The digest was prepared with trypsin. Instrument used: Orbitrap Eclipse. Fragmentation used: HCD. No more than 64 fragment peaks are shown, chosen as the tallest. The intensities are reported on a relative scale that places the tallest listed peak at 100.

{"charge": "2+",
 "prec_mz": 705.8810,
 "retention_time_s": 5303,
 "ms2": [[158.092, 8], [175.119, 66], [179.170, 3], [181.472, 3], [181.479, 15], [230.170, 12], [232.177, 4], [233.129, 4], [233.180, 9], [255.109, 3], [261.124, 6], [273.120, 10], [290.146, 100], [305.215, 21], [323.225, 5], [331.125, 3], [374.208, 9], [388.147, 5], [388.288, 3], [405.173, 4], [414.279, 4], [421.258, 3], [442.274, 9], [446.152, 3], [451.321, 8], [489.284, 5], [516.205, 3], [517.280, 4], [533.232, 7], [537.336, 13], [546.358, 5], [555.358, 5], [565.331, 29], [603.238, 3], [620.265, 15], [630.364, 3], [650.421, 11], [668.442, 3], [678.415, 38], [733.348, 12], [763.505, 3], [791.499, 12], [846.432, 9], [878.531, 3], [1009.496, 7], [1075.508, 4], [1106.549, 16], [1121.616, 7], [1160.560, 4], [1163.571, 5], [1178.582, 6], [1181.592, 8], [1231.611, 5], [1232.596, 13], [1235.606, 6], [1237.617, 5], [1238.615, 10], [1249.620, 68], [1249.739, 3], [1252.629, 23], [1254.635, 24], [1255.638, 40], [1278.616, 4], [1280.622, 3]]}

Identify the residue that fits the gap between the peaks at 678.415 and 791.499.
The spacing comes out at 113.084. That corresponds to leucine or isoleucine (L/I), residue mass 113.084.

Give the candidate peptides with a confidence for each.
[TMTpro]-PYLISGADDR
Posterior probability: 0.99

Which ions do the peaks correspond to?
158.092: y1-NH3 | 175.119: y1 | 273.120: y2-NH3 | 290.146: y2 | 305.215: whole tag | 331.125: int(SGAD) | 388.147: y3-NH3 | 405.173: y3 | 516.205: y5-NH3 | 533.232: y5 | 537.336: a2 | 565.331: b2 | 603.238: y6-NH3 | 620.265: y6 | 650.421: a3 | 678.415: b3 | 733.348: y7 | 763.505: a4 | 791.499: b4 | 846.432: y8 | 878.531: b5 | 1009.496: y9 | 1121.616: b8

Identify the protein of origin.
Coatomer subunit beta' (COPB2, P35606, Homo sapiens), residues 200 to 209 (other genes whose proteins hold it: 1).

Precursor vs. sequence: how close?
Theoretical m/z 705.8810; mass error -0.1 ppm.

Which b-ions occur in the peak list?
b2, b3, b4, b5 and b8.